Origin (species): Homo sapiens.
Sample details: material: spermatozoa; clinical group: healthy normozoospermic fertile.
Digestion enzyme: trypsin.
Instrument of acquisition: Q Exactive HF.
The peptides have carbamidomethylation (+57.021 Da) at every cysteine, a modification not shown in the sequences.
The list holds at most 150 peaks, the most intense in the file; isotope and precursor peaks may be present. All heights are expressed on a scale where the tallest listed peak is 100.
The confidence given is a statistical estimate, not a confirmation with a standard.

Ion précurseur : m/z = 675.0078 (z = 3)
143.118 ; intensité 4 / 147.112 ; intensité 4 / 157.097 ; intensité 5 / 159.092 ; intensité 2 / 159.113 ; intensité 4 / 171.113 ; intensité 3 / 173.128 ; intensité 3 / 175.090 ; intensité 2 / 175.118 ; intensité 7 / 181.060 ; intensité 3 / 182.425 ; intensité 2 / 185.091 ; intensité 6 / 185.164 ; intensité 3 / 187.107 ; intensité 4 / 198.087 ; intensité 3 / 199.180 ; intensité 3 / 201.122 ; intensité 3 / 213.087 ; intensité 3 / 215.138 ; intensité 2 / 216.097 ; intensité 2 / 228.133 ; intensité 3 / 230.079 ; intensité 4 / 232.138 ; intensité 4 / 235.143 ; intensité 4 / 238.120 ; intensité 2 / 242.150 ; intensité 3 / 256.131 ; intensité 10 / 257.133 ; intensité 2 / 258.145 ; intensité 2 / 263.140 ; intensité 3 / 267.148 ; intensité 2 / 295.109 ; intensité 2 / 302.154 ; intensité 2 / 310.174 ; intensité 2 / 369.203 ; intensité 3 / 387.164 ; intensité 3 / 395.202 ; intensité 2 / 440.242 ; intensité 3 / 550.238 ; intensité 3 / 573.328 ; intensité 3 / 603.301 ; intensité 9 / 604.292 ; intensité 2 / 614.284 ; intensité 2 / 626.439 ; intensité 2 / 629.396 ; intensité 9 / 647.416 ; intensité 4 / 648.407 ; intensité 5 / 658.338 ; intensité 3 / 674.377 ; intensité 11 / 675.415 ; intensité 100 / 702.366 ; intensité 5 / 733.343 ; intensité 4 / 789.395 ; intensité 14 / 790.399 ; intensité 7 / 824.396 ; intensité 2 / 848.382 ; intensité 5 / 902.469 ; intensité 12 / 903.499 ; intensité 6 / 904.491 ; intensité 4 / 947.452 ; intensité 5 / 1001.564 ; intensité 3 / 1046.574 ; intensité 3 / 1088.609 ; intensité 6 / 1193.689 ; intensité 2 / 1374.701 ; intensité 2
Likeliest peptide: SPAMYVASQSVLSVYAHGR (very high, 99%)
Modified residues: none | Elemental formula: C89H139N25O27S | Precursor error: +1.1 ppm | Explained intensity: 41% | Backbone bonds with an ion: 14 of 18 | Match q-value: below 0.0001 | Neutral mass: 2022.002 Da | Stretches of unproven order: S1-P2, A7-S10
Peaks accounted for: 175.118 -> y1, 232.138 -> y2, 369.203 -> y3, 440.242 -> y4, 603.301 -> y5, 302.154 -> y5 2+, 702.366 -> y6, 789.395 -> y7, 395.202 -> y7 2+, 902.469 -> y8, 1001.564 -> y9, 1374.701 -> y13, 185.091 -> b2, 256.131 -> b3, 387.164 -> b4, 550.238 -> b5, 238.120 -> b3-H2O, 157.097 -> a2, 228.133 -> a3, 143.118 -> int(VA-CO), 159.113 -> int(SV-CO), 171.113 -> int(VA), 173.128 -> int(LS-CO), 187.107 -> int(SV), 198.087 -> int(SQ-H2O), 201.122 -> int(LS), 216.097 -> int(SQ), 235.143 -> int(YV-CO), 258.145 -> int(VAS), 263.140 -> int(YV), 295.109 -> int(MY), 257.133 -> b3 M+1, 790.399 -> y7 M+1